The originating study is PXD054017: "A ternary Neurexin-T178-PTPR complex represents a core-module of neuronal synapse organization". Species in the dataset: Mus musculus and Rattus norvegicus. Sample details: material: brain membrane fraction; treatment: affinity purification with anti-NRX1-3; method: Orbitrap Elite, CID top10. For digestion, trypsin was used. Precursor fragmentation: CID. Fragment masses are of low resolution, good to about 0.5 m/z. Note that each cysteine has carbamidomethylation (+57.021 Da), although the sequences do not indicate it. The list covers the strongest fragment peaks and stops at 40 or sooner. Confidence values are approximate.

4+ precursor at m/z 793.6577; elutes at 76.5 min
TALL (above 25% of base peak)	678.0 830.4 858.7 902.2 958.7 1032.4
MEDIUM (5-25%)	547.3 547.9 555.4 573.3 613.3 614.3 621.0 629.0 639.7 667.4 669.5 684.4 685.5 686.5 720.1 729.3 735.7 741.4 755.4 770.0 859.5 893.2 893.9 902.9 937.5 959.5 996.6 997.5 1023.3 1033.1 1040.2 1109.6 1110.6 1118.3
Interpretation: LLSQNQPSQIFLSMS(fo)DNFRPVQPLNNR - likely / LLSQNQPSQIFLS(fo)MSDNFRPVQPLNNR - long shot
Peak annotations, assuming the first:
547.3,y9++
555.4,b10++
613.3,y5
614.3,y5 13C
621.0,y10++
667.4,b6-NH3
678.0,y11++
684.4,b6
720.1,b13-H2O++ or y18-H2O+++
735.7,y12++
741.4,y6
830.4,y21+++
858.7,y14++
902.2,y15++
937.5,y8
958.7,y16++
996.6,b9
997.5,b9 13C
1032.4,y17++
1040.2,b18++
1109.6,b10
1110.6,b10 13C
1118.3,b19++